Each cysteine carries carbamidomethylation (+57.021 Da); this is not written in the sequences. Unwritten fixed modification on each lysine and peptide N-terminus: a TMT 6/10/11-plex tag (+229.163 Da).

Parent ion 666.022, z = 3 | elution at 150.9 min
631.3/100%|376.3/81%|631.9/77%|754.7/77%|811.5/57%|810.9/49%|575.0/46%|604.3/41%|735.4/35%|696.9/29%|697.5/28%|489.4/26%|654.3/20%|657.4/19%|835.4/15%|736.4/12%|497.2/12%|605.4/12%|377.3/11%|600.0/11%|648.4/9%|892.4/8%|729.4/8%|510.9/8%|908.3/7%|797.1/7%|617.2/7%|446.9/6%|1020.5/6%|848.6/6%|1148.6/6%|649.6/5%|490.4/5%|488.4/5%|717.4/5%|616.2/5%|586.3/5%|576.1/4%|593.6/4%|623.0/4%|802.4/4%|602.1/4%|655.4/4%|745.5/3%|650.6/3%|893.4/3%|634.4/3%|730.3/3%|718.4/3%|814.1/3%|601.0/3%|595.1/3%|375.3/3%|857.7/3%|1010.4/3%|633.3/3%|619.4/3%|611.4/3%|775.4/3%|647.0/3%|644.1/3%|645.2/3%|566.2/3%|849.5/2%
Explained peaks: y(1) +K 376.3, y(2) +I 489.4, y(3) +D 604.3, y(4) +M 735.4, y(5) +L 848.6, y(8)²⁺ +YQQ 634.4, b(4) 729.4, b(5) +Y 892.4, b(6) +Q 1020.5, b(7) +Q 1148.6, b(7)²⁺ 575.0, b(8)²⁺ +L 631.3, b(9)²⁺ +M 696.9, b(10)²⁺ +D 754.7, b(11)²⁺ +I 810.9, y(3)-H2O 586.3, y(4)-H2O 717.4, y(1) 13C 377.3, y(2) 13C 490.4, y(3) 13C 605.4, b(4) 13C 730.3, y(4) 13C 736.4, y(5) 13C 849.5, b(5) 13C 893.4
Match: QNQEYQQLMDIK
Confidence: very strong, 99%
Molecular formula: C81[13C]8H144N20[15N]2O27S
Monoisotopic mass: 1995.0501 Da
From protein: Keratin, type I cytoskeletal 19 (Krt19, Q63279)
Position in protein: 362-373
Order not shown by the fragments: Q1-E4

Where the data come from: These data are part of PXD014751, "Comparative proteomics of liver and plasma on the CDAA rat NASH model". Species of origin: Rattus norvegicus. The sample was digested using trypsin. Which instrument and fragmentation? Orbitrap Fusion Lumos and CID. Fragment tolerance: 0.5 m/z.